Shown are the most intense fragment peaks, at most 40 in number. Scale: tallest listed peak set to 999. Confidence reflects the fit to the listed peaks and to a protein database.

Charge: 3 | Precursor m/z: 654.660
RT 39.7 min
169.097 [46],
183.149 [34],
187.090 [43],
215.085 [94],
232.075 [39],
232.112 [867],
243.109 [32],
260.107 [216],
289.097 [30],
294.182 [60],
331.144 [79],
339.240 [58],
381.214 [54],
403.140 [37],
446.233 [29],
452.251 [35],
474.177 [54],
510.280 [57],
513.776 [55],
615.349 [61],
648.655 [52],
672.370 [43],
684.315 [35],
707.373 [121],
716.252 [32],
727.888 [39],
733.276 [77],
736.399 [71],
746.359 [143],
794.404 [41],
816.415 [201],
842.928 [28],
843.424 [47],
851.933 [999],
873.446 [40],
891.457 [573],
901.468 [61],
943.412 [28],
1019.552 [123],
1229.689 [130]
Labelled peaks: y2 +FK at 294.182; y3 +S at 381.214; y4 +A at 452.251; y7 +PSA at 707.373; y8 +S at 794.404; y9 +P at 891.457; y9²⁺ at 446.233; y10 +K at 1019.552; y10²⁺ at 510.280; y12 +PI at 1229.689; y12²⁺ at 615.349; y13²⁺ +N at 672.370; y14²⁺ +Q at 736.399; y15²⁺ +C[Carbamidomethyl] at 816.415; y16²⁺ +A at 851.933; y17²⁺ +V at 901.468; b2 +C[Carbamidomethyl]V at 260.107; b3 +A at 331.144; b6 +C[Carbamidomethyl]QN at 733.276; b8 +PI at 943.412; y9-H2O at 873.446; y14-NH3²⁺ at 727.888; y16-H2O²⁺ at 842.928; y16-NH3²⁺ at 843.424; b6-NH3 at 716.252; a2 at 232.112; prec-H2O³⁺ at 648.655; AC[Carbamidomethyl] internal at 232.075; QN internal at 243.109; C[Carbamidomethyl]Q internal at 289.097; PIK internal at 339.240; C[Carbamidomethyl]QN internal at 403.140; AC[Carbamidomethyl]QN internal at 474.177
Best hit: C[Carbamidomethyl]VAC[Carbamidomethyl]QNPIKPSPSAASFK
Conf.: almost certain
Elemental formula: C84H136N24O26S2 | Intensity explained: 91% | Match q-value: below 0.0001 | Measured neutral mass: 1960.958 Da | Order not shown by the fragments: P7-I8, P12-A14, F17-K18

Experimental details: The analysed material came from Cricetulus griseus. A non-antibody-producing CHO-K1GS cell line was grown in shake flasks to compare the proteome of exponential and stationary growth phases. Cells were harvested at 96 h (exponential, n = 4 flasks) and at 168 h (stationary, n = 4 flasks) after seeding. The sample: strain: CHO-K1GS (non-antibody producing); material: cell pellet; medium: CD FortiCHO with 4 mM L-glutamine; treatment: cycloheximide before harvest; dose: 100 µg/ml for 5 min; time: 96 h (exponential phase). Enzyme: trypsin. Setup: Orbitrap Eclipse, HCD.